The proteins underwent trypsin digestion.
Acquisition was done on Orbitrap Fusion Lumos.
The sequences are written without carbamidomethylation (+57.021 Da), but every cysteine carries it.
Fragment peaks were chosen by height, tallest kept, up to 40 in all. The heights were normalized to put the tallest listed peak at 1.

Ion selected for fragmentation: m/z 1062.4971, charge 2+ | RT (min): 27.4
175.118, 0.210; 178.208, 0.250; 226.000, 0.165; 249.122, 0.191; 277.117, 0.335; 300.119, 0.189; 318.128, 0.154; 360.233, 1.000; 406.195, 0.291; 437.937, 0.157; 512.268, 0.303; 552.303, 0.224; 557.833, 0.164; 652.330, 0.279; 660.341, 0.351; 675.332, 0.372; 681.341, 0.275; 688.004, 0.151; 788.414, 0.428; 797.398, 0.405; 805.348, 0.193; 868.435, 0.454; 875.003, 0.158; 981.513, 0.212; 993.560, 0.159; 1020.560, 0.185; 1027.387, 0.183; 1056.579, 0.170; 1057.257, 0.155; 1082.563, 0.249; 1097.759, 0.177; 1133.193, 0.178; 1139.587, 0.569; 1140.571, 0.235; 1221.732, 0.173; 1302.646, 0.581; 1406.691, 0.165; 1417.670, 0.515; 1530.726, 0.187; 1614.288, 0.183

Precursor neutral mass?
2122.980 Da. Working: subtract the proton mass 1.00728 from the m/z, then multiply by 2.

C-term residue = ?
Arginine (R).

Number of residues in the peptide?
Peptide length = 19 residues.

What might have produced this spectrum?
FESETIDYGTIAHNADGKR
Estimated confidence: 0.99

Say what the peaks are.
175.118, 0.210 y1; 178.208, 0.250 n/a; 226.000, 0.165 n/a; 249.122, 0.191 a2; 277.117, 0.335 b2; 300.119, 0.189 int. SET-H2O; 318.128, 0.154 int. SET; 360.233, 1.000 y3; 406.195, 0.291 n/a; 437.937, 0.157 n/a; 512.268, 0.303 n/a; 552.303, 0.224 n/a; 557.833, 0.164 n/a; 652.330, 0.279 n/a; 660.341, 0.351 y6; 675.332, 0.372 n/a; 681.341, 0.275 n/a; 688.004, 0.151 n/a; 788.414, 0.428 n/a; 797.398, 0.405 y7; 805.348, 0.193 n/a; 868.435, 0.454 y8; 875.003, 0.158 n/a; 981.513, 0.212 y9; 993.560, 0.159 n/a; 1020.560, 0.185 n/a; 1027.387, 0.183 n/a; 1056.579, 0.170 n/a; 1057.257, 0.155 n/a; 1082.563, 0.249 y10; 1097.759, 0.177 n/a; 1133.193, 0.178 n/a; 1139.587, 0.569 y11; 1140.571, 0.235 n/a; 1221.732, 0.173 n/a; 1302.646, 0.581 y12; 1406.691, 0.165 n/a; 1417.670, 0.515 y13; 1530.726, 0.187 n/a; 1614.288, 0.183 n/a

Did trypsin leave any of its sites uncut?
1, C-terminal to K18.

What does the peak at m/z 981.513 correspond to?
At m/z 981.513: y9, corresponding to the last 9 residues (IAHNADGKR), charge 1+.

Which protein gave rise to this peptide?
DUF1573 domain-containing protein (Fjoh_1722, A5FJ62), residues 43 to 61.